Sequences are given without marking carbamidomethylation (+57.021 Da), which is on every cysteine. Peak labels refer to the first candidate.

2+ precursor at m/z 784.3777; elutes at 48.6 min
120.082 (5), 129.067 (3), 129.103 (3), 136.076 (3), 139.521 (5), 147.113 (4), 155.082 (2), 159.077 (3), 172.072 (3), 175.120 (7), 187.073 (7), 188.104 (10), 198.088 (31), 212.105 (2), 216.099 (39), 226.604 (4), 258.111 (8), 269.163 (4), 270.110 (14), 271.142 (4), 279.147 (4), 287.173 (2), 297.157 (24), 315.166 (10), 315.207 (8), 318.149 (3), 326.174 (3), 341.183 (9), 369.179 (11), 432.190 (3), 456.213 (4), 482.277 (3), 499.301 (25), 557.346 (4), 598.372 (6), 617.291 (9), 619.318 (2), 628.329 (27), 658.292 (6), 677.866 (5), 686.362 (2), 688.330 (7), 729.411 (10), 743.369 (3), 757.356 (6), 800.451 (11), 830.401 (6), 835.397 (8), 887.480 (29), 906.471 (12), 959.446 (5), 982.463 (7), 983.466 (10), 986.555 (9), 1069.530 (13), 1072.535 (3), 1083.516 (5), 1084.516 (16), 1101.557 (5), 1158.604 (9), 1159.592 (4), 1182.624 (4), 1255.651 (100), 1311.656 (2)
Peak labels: [(120.082, "immonium F"), (159.077, "a2"), (175.120, "y1"), (187.073, "b2"), (258.111, "b3"), (617.291, "y5"), (688.330, "y6"), (835.397, "y7"), (982.463, "y8"), (1083.516, "y9")]
Leading candidate: GQ[Deamidated]AGGLTFFAPSEER (prob. 0.90)
Mods: deamidation on Q2
Molecular formula: C69H102N18O24
Mass error: +6.0 ppm
Explained intensity: 11%
Bond coverage: 8 of 14
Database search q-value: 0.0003
Stretches of unproven order: G1-Q2, G4-L6, P11-E14

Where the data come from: The sample was prepared from Arabidopsis thaliana. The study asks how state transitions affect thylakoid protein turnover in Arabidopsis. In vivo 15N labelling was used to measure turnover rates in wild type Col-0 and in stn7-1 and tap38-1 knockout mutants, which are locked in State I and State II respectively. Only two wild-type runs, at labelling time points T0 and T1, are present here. The sample: strain: Col-0; genotype: wild type; treatment: 15N metabolic labelling. Cleavage enzyme: trypsin. Instrument: Orbitrap Exploris 240, HCD.